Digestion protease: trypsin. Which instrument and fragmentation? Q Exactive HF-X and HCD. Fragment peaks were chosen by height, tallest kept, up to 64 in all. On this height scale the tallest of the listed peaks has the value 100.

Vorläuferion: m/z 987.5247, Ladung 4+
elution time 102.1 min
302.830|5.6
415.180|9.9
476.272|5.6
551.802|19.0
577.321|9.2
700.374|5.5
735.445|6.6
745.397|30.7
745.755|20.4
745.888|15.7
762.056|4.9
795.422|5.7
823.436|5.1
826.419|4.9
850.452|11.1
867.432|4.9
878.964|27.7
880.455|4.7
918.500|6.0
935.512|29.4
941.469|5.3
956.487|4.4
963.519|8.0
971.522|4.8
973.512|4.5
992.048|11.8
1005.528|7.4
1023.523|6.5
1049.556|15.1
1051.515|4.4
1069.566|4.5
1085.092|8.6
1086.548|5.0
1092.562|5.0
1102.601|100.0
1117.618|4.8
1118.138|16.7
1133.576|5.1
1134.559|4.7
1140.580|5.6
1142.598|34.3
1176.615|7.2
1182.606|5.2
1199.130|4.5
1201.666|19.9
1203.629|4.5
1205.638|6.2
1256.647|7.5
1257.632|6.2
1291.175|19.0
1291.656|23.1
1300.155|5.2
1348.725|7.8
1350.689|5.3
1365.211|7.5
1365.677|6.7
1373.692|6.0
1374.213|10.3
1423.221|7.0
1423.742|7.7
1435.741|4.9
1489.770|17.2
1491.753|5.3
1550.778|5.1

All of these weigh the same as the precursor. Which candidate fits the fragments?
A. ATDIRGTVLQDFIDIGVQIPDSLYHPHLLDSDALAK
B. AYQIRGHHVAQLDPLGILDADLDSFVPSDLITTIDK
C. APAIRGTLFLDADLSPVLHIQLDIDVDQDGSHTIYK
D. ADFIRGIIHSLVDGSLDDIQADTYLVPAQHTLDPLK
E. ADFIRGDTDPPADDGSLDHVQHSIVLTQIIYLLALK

Candidate B.

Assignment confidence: probable, 90%
Matched peaks: 415.180 int LDAD, 476.272 y4, 551.802 y10^2, 577.321 y5, 745.397 b13^2, 762.056 b21^3, 823.436 y15-H2O^2, 826.419 b7, 850.452 b15^2, 878.964 b16^2, 918.500 y8, 935.512 b17^2, 992.048 b18^2, 1005.528 y9, 1049.556 b19^2, 1085.092 b20^2, 1086.548 b30^3, 1102.601 y10, 1133.576 b10, 1142.598 b21^2, 1199.130 b22^2, 1201.666 y11, 1256.647 b23^2, 1291.175 b24-H2O^2, 1291.656 b24-NH3^2, 1300.155 b24^2, 1348.725 y12, 1365.211 b25-NH3^2, 1373.692 b25^2, 1423.221 b26^2, 1435.741 y13, 1489.770 b13, 1550.778 y14